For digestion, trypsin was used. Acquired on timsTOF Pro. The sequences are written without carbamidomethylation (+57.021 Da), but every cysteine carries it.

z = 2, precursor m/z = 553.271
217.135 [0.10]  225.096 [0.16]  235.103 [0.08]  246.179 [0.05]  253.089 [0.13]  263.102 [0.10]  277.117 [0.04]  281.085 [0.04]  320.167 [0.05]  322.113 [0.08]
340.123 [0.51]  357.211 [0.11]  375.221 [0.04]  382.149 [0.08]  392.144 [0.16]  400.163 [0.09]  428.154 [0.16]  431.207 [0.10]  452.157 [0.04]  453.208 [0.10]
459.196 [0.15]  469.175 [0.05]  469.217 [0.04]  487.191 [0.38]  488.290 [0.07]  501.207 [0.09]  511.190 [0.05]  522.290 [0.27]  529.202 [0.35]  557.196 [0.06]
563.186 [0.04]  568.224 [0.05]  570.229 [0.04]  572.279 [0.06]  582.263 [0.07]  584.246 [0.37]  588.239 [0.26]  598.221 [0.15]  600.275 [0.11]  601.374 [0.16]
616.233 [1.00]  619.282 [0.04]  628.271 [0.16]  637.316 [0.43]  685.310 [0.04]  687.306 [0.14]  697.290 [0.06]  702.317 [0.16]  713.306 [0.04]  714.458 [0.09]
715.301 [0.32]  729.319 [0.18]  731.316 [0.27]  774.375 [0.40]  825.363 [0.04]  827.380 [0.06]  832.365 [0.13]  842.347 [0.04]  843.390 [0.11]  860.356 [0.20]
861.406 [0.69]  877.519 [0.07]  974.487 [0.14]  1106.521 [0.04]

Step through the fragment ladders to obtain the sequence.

The 2+ precursor ion, m/z 553.271, has neutral mass 1104.527 Da.

y series from the C-terminal end, starting value H2O + H+ (19.018):
y2 246.179: +227.161 = tentatively K + V, order unknown
y3 375.221: +129.042 = E
y4 522.290: +147.069 = F
y5 637.316: +115.026 = D
y6 774.375: +137.059 = H
y7 861.406: +87.031 = S
y8 974.487: +113.081 = L/I
What is left from the last y ion to MH+: 131.05 = M

b series from the N-terminal end, starting value H+ (1.007):
b(n) 469.217: +468.210 = residues not identified by this step
b(n) 584.246: +115.029 = D
b(n) 731.316: +147.070 = F
b(n) 860.356: +129.040 = E
Final b -> MH+ less water: 227.17 = tentatively K + V, order unknown

What the steps support is MLSHDFE<gap 227.161>; they leave the rest open. Each L may be isoleucine.

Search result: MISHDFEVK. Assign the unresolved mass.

Gap 227.161 -> VK (227.163)
Peptide mass: 1104.527 Da (calculated).

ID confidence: 0.99
Peak assignments: a2 = 217.135, y2 = 246.179, SHD-18 internal = 322.113, SHD internal = 340.123, y3-18 = 357.211, y3 = 375.221, DFE internal = 392.144, y7^2+ = 431.207, ISHD internal = 453.208, b4 = 469.217, SHDF internal = 487.191, y4 = 522.290, HDFE internal = 529.202, b5 = 584.246, y5 = 637.316, b6-18 = 713.306, b6 = 731.316, y6 = 774.375, a7 = 832.365, b7-18 = 842.347, y7-18 = 843.390, b7 = 860.356, y7 = 861.406, y8 = 974.487